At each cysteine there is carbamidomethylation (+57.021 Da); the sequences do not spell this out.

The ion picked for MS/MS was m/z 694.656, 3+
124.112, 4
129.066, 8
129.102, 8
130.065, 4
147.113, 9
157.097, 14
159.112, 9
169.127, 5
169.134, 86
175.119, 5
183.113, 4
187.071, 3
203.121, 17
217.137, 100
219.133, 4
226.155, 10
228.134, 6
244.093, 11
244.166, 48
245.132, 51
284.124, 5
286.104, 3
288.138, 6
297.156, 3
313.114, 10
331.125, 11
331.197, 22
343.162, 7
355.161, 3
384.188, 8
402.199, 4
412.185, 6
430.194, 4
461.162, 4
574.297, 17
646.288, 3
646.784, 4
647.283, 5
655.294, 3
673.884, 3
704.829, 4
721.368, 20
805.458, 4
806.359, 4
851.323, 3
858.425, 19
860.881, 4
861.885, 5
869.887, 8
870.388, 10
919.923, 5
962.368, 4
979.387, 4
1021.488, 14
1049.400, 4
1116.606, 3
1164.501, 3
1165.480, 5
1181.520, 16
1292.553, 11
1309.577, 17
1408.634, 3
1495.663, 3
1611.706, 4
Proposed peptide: IMVGADSVQCYHFGWSPK
Probability: 99%
Next best: nothing close
Mods: only the fixed ones; Share of listed intensity explained: 68%; Bonds covered: 13 of 17; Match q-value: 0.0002; Order taken from the database: I1-M2, G4-D6, G14-W15
Peak assignments:
m/z 129.066: internal GA
m/z 129.102: y1-H2O
m/z 147.113: y1
m/z 157.097: y3-H2O++
m/z 187.071: internal AD
m/z 217.137: a2
m/z 226.155: y2-H2O
m/z 228.134: internal VQ
m/z 244.093: internal GAD
m/z 244.166: y2
m/z 245.132: b2
m/z 288.138: internal MVG
m/z 331.125: internal GADS
m/z 331.197: y3
m/z 343.162: internal VGAD
m/z 430.194: internal DSVQ
m/z 461.162: internal CYH
m/z 574.297: y5
m/z 646.288: y10-H2O++
m/z 646.784: y10-NH3++
m/z 647.283: y10-NH3++ M+1
m/z 655.294: y10++
m/z 704.829: y11++
m/z 721.368: y6
m/z 858.425: y7
m/z 860.881: y15-H2O++
m/z 869.887: y15++
m/z 870.388: y15++ M+1
m/z 1021.488: y8
m/z 1164.501: y9-NH3
m/z 1181.520: y9
m/z 1292.553: y10-NH3
m/z 1309.577: y10
m/z 1408.634: y11
m/z 1495.663: y12

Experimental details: Protease for the digest: trypsin. Instrument: Q Exactive.